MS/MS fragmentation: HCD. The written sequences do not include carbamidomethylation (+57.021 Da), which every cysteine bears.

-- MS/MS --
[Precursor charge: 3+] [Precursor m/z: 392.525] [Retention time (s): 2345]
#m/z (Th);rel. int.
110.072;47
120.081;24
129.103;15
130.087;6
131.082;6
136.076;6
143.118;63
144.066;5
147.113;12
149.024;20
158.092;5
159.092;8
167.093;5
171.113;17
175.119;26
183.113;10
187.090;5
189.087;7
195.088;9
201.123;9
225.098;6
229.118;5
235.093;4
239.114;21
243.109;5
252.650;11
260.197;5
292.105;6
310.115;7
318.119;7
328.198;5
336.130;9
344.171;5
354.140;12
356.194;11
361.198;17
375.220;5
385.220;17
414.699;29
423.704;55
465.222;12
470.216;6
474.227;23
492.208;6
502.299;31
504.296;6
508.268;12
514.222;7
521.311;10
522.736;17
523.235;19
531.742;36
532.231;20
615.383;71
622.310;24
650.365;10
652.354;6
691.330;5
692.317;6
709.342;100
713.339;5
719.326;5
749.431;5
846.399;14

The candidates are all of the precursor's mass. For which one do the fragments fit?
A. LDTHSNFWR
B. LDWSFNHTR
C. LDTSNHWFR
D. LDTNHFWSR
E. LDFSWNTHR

LDTHSNFWR, choice A. Matches (b and y ions) = 10 for A, 4 for B, 7 for C, 6 for D and 5 for E.

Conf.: near certain
Ion assignments:
immonium H: 110.072
immonium F: 120.081
y1-NH3: 158.092
immonium W: 159.092
y1: 175.119
a2: 201.123
HS internal: 225.098
b2: 229.118
TH internal: 239.114
DTH-H2O internal: 336.130
y2-NH3: 344.171
DTH internal: 354.140
y2: 361.198
y6-H2O++: 414.699
y6++: 423.704
y7-H2O++: 465.222
y7++: 474.227
y3: 508.268
y8-H2O++: 522.736
y8-H2O++ M+1: 523.235
y8++: 531.742
y4: 622.310
y5-H2O: 691.330
y5-NH3: 692.317
y5: 709.342
y6: 846.399